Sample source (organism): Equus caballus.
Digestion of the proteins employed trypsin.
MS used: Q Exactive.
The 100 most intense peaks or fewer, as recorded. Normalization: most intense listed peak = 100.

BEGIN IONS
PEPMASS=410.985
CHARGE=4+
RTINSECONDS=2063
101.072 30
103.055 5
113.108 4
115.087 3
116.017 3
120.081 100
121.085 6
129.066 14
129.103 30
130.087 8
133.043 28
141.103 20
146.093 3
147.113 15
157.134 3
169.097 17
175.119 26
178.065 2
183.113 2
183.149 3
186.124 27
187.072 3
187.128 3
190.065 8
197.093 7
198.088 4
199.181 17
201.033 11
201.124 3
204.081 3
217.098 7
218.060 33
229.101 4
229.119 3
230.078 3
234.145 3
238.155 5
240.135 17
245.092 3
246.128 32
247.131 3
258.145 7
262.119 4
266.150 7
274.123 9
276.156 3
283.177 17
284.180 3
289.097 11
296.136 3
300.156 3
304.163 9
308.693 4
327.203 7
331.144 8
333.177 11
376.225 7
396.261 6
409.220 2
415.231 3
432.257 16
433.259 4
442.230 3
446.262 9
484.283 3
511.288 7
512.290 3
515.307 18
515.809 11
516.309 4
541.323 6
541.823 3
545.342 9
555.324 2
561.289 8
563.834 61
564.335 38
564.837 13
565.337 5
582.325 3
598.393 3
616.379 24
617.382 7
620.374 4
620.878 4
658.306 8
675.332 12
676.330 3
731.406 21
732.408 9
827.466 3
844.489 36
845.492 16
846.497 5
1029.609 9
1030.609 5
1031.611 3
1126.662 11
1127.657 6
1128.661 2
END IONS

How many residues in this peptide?
Length: 14 residues.

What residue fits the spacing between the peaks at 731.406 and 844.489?
Spacing 113.083 -> leucine or isoleucine (L/I), residue mass 113.084.

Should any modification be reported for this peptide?
Yes, this peptide has carbamidomethylation on C3 and carbamidomethylation on K7.

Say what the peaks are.
ion	m/z
a2	101.072
b2	129.066
Imm-C(cam)	133.043
y1	175.119
b3	289.097
int(LDA)	300.156
y2	304.163
y5++	308.693
int(GC[Carbamidomethyl]L)	331.144
y9+++	376.225
int(IPK[Carbamidomethyl])	396.261
y3-NH3	415.231
y3	432.257
y3 M+1	433.259
int(PK[Carbamidomethyl]LD)	511.288
int(PK[Carbamidomethyl]LD) M+1	512.290
y8++	515.307
y8++ M+1	515.809
y8++ M+2	516.309
y4	545.342
y9-NH3++	555.324
y9++	563.834
y9++ M+1	564.335
y9++ M+2	564.837
y9++ M+3	565.337
int(PK[Carbamidomethyl]LDA)	582.325
y5	616.379
y5 M+1	617.382
y10++	620.374
y10++ M+1	620.878
y6	731.406
y6 M+1	732.408
y7-NH3	827.466
y7	844.489
y7 M+1	845.492
y7 M+2	846.497
y8	1029.609
y8 M+1	1030.609
y8 M+2	1031.611
y9	1126.662
y9 M+1	1127.657
y9 M+2	1128.661

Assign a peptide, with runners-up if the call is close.
#1 AGC[Carbamidomethyl]LIPK[Carbamidomethyl]LDALKER	good

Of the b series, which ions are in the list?
b2 and b3.

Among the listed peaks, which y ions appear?
y1, y2, y3, y4, y5, y6, y7, y8, y9 and y10.

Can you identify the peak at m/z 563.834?
It is y9++ at m/z 563.834: the last 9 residues (PKLDALKER), charge 2+.

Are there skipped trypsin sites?
1, after K12.